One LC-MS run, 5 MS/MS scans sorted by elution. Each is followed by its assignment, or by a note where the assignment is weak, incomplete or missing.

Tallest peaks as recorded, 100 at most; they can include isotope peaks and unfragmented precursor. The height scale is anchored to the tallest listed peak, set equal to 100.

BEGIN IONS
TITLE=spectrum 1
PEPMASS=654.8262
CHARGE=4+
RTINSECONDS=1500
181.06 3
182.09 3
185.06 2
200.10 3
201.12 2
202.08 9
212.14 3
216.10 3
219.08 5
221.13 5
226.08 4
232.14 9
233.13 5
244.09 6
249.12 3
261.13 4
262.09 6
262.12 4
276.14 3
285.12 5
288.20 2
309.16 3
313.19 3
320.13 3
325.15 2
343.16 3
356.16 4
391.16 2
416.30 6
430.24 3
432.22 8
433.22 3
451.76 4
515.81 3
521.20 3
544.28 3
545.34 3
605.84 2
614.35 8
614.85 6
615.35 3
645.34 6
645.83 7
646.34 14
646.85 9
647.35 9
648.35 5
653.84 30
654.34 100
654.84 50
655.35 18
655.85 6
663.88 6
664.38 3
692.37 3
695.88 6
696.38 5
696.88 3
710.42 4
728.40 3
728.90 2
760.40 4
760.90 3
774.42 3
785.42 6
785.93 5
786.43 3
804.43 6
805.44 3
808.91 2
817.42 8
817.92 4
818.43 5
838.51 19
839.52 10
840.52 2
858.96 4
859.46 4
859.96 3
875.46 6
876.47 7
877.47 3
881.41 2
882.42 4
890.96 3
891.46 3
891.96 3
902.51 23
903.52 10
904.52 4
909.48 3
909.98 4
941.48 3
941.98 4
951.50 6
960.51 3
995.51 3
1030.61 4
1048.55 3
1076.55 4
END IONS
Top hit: NSTAM(+15.99)LTTFNEVNM(+31.99)KPIMELRK
Confidence in the match: toss-up
Other candidates: NSTAM(+15.99)LTTFNEVNMKPIM(+31.99)ELRK (long shot)
Localization is not certain.
Species: Aliivibrio salmonicida
Fragment annotation for the first candidate:
- b2-NH3, 185.06
- b2, 202.08
- b3-H2O, 285.12
- internal-TAM(+15.99), 320.13
- internal-NEV-H2O, 325.15
- internal-NEV, 343.16
- b4-H2O, 356.16
- internal-FNE, 391.16
- y3, 416.30
- b5, 521.20
- y4, 545.34
- y10²⁺, 646.34
- y10²⁺ isotope, 646.85
- y10²⁺ 2nd isotope, 647.35
- y11²⁺, 695.88
- y11²⁺ isotope, 696.38
- y11²⁺ 2nd isotope, 696.88
- y12²⁺, 760.40
- y12²⁺ isotope, 760.90
- y13-NH3²⁺, 808.91
- y13²⁺, 817.42
- y13²⁺ isotope, 817.92
- y13²⁺ 2nd isotope, 818.43
- y14²⁺, 890.96
- y14²⁺ isotope, 891.46
- y14²⁺ 2nd isotope, 891.96
- y15²⁺, 941.48
- y15²⁺ isotope, 941.98
- y17²⁺, 1048.55

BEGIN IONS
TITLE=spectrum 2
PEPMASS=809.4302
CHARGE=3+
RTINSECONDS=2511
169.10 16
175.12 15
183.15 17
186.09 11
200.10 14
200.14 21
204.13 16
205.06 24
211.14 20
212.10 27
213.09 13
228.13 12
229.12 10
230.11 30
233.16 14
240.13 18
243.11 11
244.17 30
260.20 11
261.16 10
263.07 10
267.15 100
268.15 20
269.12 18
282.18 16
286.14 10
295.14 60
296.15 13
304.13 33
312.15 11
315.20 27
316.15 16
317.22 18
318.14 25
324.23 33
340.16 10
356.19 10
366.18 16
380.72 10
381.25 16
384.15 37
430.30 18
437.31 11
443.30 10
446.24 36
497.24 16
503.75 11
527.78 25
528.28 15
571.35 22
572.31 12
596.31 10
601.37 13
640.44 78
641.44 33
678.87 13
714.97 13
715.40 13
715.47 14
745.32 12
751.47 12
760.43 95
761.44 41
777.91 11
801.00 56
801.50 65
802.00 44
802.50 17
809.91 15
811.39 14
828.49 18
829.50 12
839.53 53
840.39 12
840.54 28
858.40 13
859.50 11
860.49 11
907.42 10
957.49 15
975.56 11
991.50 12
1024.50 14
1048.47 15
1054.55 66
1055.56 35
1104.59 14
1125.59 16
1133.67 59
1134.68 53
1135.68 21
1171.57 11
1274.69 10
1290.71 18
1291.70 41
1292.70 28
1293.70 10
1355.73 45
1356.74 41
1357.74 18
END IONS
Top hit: M(+15.99)GVN(+0.98)GTPAIVLPNGDLVPGYKPAK selected as M+1
Confidence in the match: very likely
Other candidates: none in contention
Mods: oxidation on M1 and deamidation on N4 | Calculated monoisotopic mass: 2424.2723 Da | Intensity explained: 19% | Species: Aliivibrio salmonicida | Order taken from the database: M1-G2, N4-G5, T6-A8, V10-L11, P12-L16, P18-Y20, P22-K24
Fragment annotation:
- y2-H2O, 200.14
- b2, 205.06
- b3-CH4SO, 240.13
- b3, 304.13
- y3, 315.20
- y7²⁺, 380.72
- y4, 443.30
- b8, 745.32
- y7, 760.43
- y7 isotope, 761.44
- b9-H2O, 840.39
- b9, 858.40
- y8, 859.50
- y19²⁺, 975.56
- y13, 1355.73
- y13 isotope, 1356.74
- y13 2nd isotope, 1357.74

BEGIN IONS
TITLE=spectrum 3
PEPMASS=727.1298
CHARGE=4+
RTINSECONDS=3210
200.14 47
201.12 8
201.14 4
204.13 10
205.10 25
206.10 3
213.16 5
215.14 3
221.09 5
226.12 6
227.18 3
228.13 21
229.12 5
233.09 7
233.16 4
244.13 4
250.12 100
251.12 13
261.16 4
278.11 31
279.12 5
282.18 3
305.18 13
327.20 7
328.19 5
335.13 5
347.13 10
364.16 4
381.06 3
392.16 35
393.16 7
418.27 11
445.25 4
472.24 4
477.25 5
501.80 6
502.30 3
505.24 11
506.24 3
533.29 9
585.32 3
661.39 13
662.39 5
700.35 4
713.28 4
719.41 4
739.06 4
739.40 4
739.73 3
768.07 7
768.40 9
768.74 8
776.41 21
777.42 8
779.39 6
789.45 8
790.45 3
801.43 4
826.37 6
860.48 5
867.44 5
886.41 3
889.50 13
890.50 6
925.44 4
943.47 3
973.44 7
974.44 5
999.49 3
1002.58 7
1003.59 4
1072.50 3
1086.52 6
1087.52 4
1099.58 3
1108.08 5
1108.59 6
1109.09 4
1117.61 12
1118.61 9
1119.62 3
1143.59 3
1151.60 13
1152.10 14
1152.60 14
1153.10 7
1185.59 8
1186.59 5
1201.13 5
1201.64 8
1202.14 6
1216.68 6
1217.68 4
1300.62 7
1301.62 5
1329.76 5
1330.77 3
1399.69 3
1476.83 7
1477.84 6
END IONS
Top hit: (+57.02)-GYNIVSGSTENHLFLVDLIDKDITGK
Confidence in the match: likely
Other candidates: none in contention
Fragment annotation:
- internal-NI-CO, 200.14
- y4-NH3²⁺, 201.12
- internal-NI-CO isotope, 201.14
- y2, 204.13
- internal-IV, 213.16
- internal-IT, 215.14
- internal-LI, 227.18
- internal-NI, 228.13
- internal-DL, 229.12
- internal-LF-CO, 233.16
- internal-DK, 244.13
- a2, 250.12
- a2 isotope, 251.12
- internal-LF, 261.16
- b2, 278.11
- b2 isotope, 279.12
- y3, 305.18
- internal-NIV, 327.20
- internal-LVD, 328.19
- a3, 364.16
- b3, 392.16
- b3 isotope, 393.16
- y4, 418.27
- y8²⁺, 445.25
- internal-IDKD, 472.24
- a4, 477.25
- y9²⁺, 501.80
- y9²⁺ isotope, 502.30
- b4, 505.24
- b4 isotope, 506.24
- y5, 533.29
- y6, 661.39
- y6 isotope, 662.39
- y20³⁺, 739.06
- y20³⁺ isotope, 739.40
- y20³⁺ 2nd isotope, 739.73
- y21³⁺, 768.07
- y21³⁺ isotope, 768.40
- y21³⁺ 2nd isotope, 768.74
- y7, 776.41
- y7 isotope, 777.42
- y8, 889.50
- y8 isotope, 890.50
- y9, 1002.58
- y9 isotope, 1003.59
- y20²⁺, 1108.08
- y20²⁺ isotope, 1108.59
- y20²⁺ 2nd isotope, 1109.09
- y10, 1117.61
- y10 isotope, 1118.61
- y10 2nd isotope, 1119.62
- y21²⁺, 1151.60
- y21²⁺ isotope, 1152.10
- y21²⁺ 2nd isotope, 1152.60
- y21²⁺ 3rd isotope, 1153.10
- y22²⁺, 1201.13
- y22²⁺ isotope, 1201.64
- y22²⁺ 2nd isotope, 1202.14
- y11, 1216.68
- y11 isotope, 1217.68
- y12, 1329.76
- y12 isotope, 1330.77
- y13, 1476.83
- y13 isotope, 1477.84

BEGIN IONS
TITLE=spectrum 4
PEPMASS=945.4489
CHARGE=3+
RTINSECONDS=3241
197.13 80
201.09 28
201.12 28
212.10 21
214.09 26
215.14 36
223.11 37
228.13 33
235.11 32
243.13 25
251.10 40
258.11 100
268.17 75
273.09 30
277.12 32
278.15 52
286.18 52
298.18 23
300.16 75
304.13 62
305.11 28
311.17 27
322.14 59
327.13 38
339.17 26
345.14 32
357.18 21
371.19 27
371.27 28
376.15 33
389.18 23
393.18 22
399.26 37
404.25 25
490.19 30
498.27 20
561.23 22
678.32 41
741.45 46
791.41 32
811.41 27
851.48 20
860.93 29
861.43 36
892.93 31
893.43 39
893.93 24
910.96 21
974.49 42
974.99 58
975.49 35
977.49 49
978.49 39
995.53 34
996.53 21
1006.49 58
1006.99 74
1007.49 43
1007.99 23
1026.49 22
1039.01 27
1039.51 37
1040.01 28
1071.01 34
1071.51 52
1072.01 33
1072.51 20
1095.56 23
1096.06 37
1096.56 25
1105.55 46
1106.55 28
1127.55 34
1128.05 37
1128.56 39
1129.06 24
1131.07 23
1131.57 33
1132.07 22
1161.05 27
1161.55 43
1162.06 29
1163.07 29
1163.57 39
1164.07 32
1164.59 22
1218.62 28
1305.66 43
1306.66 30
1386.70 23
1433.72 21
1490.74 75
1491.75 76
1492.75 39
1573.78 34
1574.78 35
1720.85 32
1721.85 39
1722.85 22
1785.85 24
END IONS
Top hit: GEASYALEGAVFM(+15.99)GGASIQWLRDEMK selected as M+2
Confidence in the match: near certain
Other candidates: none in contention
Mods: oxidation on M13 | Calculated monoisotopic mass: 2831.3259 Da | Intensity explained: 63% | Species: Aliivibrio salmonicida | Order taken from the database: G1-A3, Y5-A6, G9-V11, F12-M13, G15-A16, R22-E24, M25-K26
Fragment annotation:
- internal-GAV, 228.13
- b3, 258.11
- y2, 278.15
- internal-LEG, 300.16
- internal-ASY-H2O, 304.13
- internal-ASY, 322.14
- b4-H2O, 327.13
- b4, 345.14
- internal-EGAV, 357.18
- internal-ALEG, 371.19
- y3-H2O, 389.18
- internal-ASYA, 393.18
- b5-H2O, 490.19
- b6-H2O, 561.23
- y5, 678.32
- y6, 791.41
- y15-CH4SO²⁺, 860.93
- y15-CH4SO²⁺ isotope, 861.43
- y15²⁺, 892.93
- y15²⁺ isotope, 893.43
- y15²⁺ 2nd isotope, 893.93
- y18-CH4SO²⁺, 974.49
- y18-CH4SO²⁺ isotope, 974.99
- y18-CH4SO²⁺ 2nd isotope, 975.49
- y7, 977.49
- y7 isotope, 978.49
- y18²⁺, 1006.49
- y18²⁺ isotope, 1006.99
- y18²⁺ 2nd isotope, 1007.49
- y18²⁺ 3rd isotope, 1007.99
- y19-CH4SO²⁺, 1039.01
- y19-CH4SO²⁺ isotope, 1039.51
- y19-CH4SO²⁺ 2nd isotope, 1040.01
- y19²⁺, 1071.01
- y19²⁺ isotope, 1071.51
- y19²⁺ 2nd isotope, 1072.01
- y19²⁺ 3rd isotope, 1072.51
- y20-CH4SO²⁺, 1095.56
- y20-CH4SO²⁺ isotope, 1096.06
- y20-CH4SO²⁺ 2nd isotope, 1096.56
- y8, 1105.55
- y8 isotope, 1106.55
- y20²⁺, 1127.55
- y20²⁺ isotope, 1128.05
- y20²⁺ 2nd isotope, 1128.56
- y20²⁺ 3rd isotope, 1129.06
- y9, 1218.62
- y10, 1305.66
- y10 isotope, 1306.66
- y12, 1433.72
- y13, 1490.74
- y13 isotope, 1491.75
- y13 2nd isotope, 1492.75
- y14-CH4SO, 1573.78
- y14-CH4SO isotope, 1574.78
- y15-CH4SO, 1720.85
- y15-CH4SO isotope, 1721.85
- y15-CH4SO 2nd isotope, 1722.85

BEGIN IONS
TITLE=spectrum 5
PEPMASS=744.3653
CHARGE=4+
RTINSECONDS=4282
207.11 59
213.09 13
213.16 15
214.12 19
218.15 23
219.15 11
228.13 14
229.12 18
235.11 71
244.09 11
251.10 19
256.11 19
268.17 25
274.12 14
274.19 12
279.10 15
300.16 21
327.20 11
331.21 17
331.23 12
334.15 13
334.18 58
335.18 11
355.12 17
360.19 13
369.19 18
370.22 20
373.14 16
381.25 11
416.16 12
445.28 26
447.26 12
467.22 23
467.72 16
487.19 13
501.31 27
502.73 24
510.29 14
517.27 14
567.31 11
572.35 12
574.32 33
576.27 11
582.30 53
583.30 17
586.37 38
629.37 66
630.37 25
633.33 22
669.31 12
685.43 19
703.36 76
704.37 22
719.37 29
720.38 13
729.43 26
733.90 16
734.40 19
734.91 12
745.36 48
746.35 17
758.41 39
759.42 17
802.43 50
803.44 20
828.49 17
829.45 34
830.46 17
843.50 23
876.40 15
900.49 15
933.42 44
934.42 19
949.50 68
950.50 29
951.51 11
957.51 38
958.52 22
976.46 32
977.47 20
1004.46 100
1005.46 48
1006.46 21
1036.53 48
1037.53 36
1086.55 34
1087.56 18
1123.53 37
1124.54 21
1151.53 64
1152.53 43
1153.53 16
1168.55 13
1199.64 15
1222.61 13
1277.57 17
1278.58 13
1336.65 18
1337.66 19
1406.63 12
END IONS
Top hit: NVRPDYMGAFWSLVNWSFVEENLAK selected as M+2
Confidence in the match: very likely
Other candidates: NVRPDYMGAFWSLVN(+0.98)WSFVEENLAK selected as M+1 (long shot)
The extra dalton could be deamidation or an isotope peak.
Mods: none | Calculated monoisotopic mass: 2971.4327 Da | Intensity explained: 52% | Species: Aliivibrio salmonicida | Order taken from the database: N1-V2, P4-D5, Y6-M7, S12-V14, A24-K25
Fragment annotation for the first candidate:
- b2, 214.12
- y2, 218.15
- internal-LVN, 327.20
- y3, 331.23
- internal-SFV, 334.18
- internal-SFV isotope, 335.18
- internal-EEN-H2O, 355.12
- b3, 370.22
- internal-EEN, 373.14
- y4, 445.28
- b8²⁺, 467.22
- b8²⁺ isotope, 467.72
- b9²⁺, 502.73
- y5, 574.32
- b10²⁺, 576.27
- b5, 582.30
- b5 isotope, 583.30
- b11²⁺, 669.31
- y6, 703.36
- y6 isotope, 704.37
- y7, 802.43
- y7 isotope, 803.44
- b7, 876.40
- b8, 933.42
- b8 isotope, 934.42
- y8, 949.50
- y8 isotope, 950.50
- y8 2nd isotope, 951.51
- a9, 976.46
- a9 isotope, 977.47
- b9, 1004.46
- b9 isotope, 1005.46
- b9 2nd isotope, 1006.46
- y9, 1036.53
- y9 isotope, 1037.53
- a10, 1123.53
- a10 isotope, 1124.54
- b10, 1151.53
- b10 isotope, 1152.53
- b10 2nd isotope, 1153.53
- y10, 1222.61
- y11, 1336.65
- y11 isotope, 1337.66
- b12-H2O, 1406.63

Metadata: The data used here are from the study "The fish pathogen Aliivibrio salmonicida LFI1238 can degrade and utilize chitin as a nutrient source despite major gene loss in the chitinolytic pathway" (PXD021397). Organism(s): Aliivibrio salmonicida LFI1238. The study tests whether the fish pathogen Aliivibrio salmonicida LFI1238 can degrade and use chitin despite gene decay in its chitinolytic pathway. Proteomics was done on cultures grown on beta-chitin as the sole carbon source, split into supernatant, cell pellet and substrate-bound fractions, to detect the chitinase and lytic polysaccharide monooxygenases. Conditions of this sample: strain: LFI1238; medium: minimal medium with 1% beta-chitin as sole carbon source; time: mid-exponential phase. The proteins were cleaved with trypsin. MS2 spectra: HCD, acquired on Q Exactive.